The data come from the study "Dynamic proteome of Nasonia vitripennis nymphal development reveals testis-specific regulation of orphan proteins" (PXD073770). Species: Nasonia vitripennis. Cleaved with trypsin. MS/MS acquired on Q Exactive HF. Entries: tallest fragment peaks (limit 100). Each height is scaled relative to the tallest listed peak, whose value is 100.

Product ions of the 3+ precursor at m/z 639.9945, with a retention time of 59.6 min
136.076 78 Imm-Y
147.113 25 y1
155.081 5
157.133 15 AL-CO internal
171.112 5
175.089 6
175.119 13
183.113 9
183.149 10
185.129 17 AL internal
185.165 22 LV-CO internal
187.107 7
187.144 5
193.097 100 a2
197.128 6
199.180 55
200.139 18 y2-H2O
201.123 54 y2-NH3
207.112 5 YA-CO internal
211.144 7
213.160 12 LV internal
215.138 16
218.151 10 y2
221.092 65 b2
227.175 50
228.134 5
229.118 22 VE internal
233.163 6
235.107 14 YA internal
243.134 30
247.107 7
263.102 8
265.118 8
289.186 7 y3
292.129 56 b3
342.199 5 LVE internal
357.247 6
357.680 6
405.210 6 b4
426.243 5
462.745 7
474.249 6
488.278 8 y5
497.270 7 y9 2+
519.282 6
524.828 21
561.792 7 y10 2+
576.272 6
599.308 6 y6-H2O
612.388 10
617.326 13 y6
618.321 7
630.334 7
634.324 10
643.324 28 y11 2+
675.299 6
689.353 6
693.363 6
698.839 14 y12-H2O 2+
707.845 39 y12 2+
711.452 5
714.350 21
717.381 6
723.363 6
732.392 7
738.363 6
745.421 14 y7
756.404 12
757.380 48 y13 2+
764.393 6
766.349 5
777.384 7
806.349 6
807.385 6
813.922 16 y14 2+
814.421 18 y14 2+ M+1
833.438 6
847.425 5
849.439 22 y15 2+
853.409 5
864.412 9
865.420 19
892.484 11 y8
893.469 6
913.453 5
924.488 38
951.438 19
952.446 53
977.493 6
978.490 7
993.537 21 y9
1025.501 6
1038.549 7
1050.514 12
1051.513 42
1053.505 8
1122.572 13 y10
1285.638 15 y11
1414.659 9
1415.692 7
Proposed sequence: GYALVEYETFKEAQAAK
Confidence: very high
Not ruled out: -
Formula: C88H132N20O28
Taxon: Nasonia vitripennis
Order taken from the database: G1-Y2, A13-Q14
Likely co-fragmented peptide: LLVSGDTMDVVK, charge 2, m/z 638.84; its peaks: b2 227.18, y7 807.39, y8 864.41, y9 951.44, y10 1050.51